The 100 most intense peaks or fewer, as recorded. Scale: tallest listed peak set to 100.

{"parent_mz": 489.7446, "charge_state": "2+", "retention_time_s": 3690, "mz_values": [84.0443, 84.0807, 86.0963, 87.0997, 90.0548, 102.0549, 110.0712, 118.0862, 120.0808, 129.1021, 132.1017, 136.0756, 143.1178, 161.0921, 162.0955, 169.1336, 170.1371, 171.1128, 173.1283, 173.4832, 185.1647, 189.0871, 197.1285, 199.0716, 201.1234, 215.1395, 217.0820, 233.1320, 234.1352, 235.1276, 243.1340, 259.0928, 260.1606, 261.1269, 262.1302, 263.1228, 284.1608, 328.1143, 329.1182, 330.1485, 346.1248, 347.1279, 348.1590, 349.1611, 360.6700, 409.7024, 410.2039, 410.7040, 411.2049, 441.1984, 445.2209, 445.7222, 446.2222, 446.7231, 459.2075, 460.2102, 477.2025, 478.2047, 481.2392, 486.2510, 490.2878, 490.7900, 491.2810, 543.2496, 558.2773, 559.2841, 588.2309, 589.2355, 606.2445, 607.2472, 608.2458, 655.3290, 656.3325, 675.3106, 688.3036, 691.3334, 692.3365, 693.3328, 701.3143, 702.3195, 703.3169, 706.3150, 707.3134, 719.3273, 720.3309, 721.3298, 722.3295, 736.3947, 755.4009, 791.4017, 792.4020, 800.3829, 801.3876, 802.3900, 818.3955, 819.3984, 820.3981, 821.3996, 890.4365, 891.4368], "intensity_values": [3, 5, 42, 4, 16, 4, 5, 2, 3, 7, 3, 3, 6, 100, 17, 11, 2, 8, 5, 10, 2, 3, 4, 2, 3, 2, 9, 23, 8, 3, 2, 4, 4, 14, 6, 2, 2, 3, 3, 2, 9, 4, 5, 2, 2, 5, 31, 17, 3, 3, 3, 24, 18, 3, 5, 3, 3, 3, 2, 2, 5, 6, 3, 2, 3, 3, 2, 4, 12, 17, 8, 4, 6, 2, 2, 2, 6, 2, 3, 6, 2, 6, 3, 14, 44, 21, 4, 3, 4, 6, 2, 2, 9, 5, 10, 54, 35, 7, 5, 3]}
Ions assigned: y1+ 90.0548; y2+ 161.0921; y3+ 260.1606; b2+ 261.1269; b3+ 348.1590; b4+ 477.2025; b5+ 606.2445; b6+ 719.3273; b7+ 818.3955; b2-CH4SO+ 197.1285; b3-CH4SO+ 284.1608; b3-H2O+ 330.1485; b5-H2O+ 588.2309; b6-CH4SO+ 655.3290; b6-H2O+ 701.3143; b7-H2O+ 800.3829; a2+ 233.1320; a6+ 691.3334; internal-SEE-H2O 328.1143; internal-SEE 346.1248; internal-ISEE 459.2075; imm(E-H2O) 84.0443; imm(L/I) 86.0963; imm(E) 102.0549; imm(L/I) M+1 87.0997; y2+ M+1 162.0955; a2+ M+1 234.1352; b2+ M+1 262.1302; internal-SEE M+1 347.1279; b3+ M+1 349.1611; internal-ISEE M+1 460.2102
Candidate: M(+15.99)ISEELVAA (prob. 0.99)
Formula: C41H71N9O16S; Theoretical neutral mass: 977.4739 Da; Explained intensity: 40%; Bonds covered: 7 of 8; Organism: Homo sapiens; Neutral mass: 977.475 Da

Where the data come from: This one is from Homo sapiens. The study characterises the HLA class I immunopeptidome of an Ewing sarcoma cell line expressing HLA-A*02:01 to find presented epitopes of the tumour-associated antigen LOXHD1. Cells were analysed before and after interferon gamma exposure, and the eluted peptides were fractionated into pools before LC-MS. Recorded for this sample: run type: fraction series; strain: SK-N-MC expressing HLA-A*02:01; material: cells; health: Ewing sarcoma; treatment: interferon gamma; dose: 100 IU/mL; time: 24 h; extract: HLA class I peptides (bb7.2 immunoprecipitation); fraction: 8. The peptides went into the measurement without being digested by a protease. Fragmentation was carried out by HCD, with Orbitrap Fusion as the instrument.